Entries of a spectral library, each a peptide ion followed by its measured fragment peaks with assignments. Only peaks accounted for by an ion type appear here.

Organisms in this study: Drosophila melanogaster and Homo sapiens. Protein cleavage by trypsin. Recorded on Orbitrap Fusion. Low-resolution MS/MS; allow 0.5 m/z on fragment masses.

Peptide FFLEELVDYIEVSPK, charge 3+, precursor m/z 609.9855
120.04 = 45 (F immonium)
129.08 = 10 (y1-H2O)
136.13 = 96 (Y immonium)
147.05 = 14 (y1)
227.03 = 19 (y2-NH3)
244.07 = 82 (y2)
267.11 = 22 (a2)
277.00 = 12 (b2-H2O)
295.10 = 38 (b2)
331.13 = 61 (y3)
390.13 = 11 (b3-H2O or b6++)
412.13 = 15 (y4-H2O)
418.34 = 12 (y7++)
430.22 = 41 (y4)
519.14 = 16 (b4-H2O)
537.10 = 15 (b4)
541.28 = 14 (y5-H2O)
559.21 = 100 (y5)
560.16 = 18 (y5 isotope)
666.22 = 38 (b5)
672.29 = 87 (y6)
673.36 = 18 (y6 isotope)
779.21 = 26 (b6)
835.28 = 37 (y7)
878.27 = 43 (b7)
879.33 = 16 (b7 isotope)
950.38 = 95 (y8)
951.32 = 46 (y8 isotope)
993.29 = 20 (b8)
1049.40 = 19 (y9)
Reliability: very high

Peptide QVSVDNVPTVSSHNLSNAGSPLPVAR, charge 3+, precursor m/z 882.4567
175.14 = 12 (y1)
200.15 = 27 (a2)
210.13 = 6 (b2-H2O)
228.17 = 16 (b2)
315.15 = 6 (b3)
397.12 = 6 (b4-NH3)
442.16 = 13 (y4)
626.25 = 11 (b6-NH3)
652.32 = 14 (y6)
716.98 = 6 (y14++)
725.29 = 15 (b7-NH3)
739.29 = 6 (y7)
796.42 = 10 (y8)
867.40 = 9 (y9)
876.45 = 37 (prec-H2O+++)
943.62 = 18 (y19-H2O++)
952.54 = 100 (y19++)
981.43 = 9 (y10)
1002.08 = 10 (y20++)
1059.03 = 9 (y21++)
1068.35 = 12 (y11)
1107.69 = 6 (y22-H2O++)
1116.63 = 16 (y22++)
1166.35 = 11 (y23++)
1209.71 = 11 (y24++)
Reliability: very high

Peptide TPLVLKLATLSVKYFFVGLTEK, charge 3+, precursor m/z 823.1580
119.99 = 37 (F immonium)
136.09 = 64 (Y immonium)
147.07 = 29 (y1)
199.09 = 38 (b2)
312.20 = 33 (b3)
411.09 = 33 (b4)
819.37 = 24 (b8-NH3)
852.36 = 37 (y15++)
908.78 = 26 (y16++)
940.29 = 34 (y8)
972.34 = 100 (y17++)
1135.37 = 26 (y20++)
1231.59 = 31 (y10)
Reliability: very high

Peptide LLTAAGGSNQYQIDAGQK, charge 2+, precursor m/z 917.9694
199.10 = 83 (a2)
227.20 = 77 (b2)
300.09 = 30 (a3)
310.16 = 50 (b3-H2O)
328.16 = 71 (b3)
332.09 = 56 (y3)
381.20 = 50 (b4-H2O)
403.17 = 87 (y4)
404.15 = 30 (y4 isotope)
452.16 = 59 (b5-H2O)
518.21 = 100 (y5)
519.16 = 30 (y5 isotope)
584.23 = 34 (b7)
631.27 = 87 (y6)
674.23 = 30 (y13-H2O++)
922.33 = 48 (y8)
Reliability: very high

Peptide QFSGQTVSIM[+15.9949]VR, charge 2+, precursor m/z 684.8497
120.05 = 18 (F immonium)
175.14 = 20 (y1)
248.14 = 33 (a2)
258.10 = 11 (b2-H2O)
259.07 = 16 (b2-NH3)
274.14 = 11 (y2)
276.09 = 26 (b2)
363.16 = 9 (b3)
402.17 = 12 (b4-H2O or y7-H2O++)
421.14 = 13 (y3)
475.20 = 11 (y8++)
534.21 = 11 (y4)
621.26 = 56 (y5)
622.18 = 12 (y5 isotope)
632.20 = 9 (b6-NH3)
675.89 = 100 (prec-H2O++)
720.28 = 29 (y6)
721.35 = 12 (y6 isotope)
821.32 = 38 (y7)
822.27 = 16 (y7 isotope)
949.41 = 9 (y8)
1006.37 = 16 (y9)
1093.46 = 42 (y10)
1094.43 = 18 (y10 isotope)
Reliability: very high

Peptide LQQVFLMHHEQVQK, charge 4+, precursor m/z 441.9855
120.16 = 100 (F immonium)
129.17 = 91 (y1-H2O)
147.11 = 31 (y1)
225.14 = 10 (b2-NH3)
242.19 = 22 (b2)
275.17 = 16 (y2)
370.14 = 24 (b3)
453.30 = 34 (y7++)
469.25 = 16 (b4)
502.45 = 17 (y4)
575.37 = 25 (y9++)
631.28 = 22 (y5)
768.26 = 26 (y6)
Reliability: very high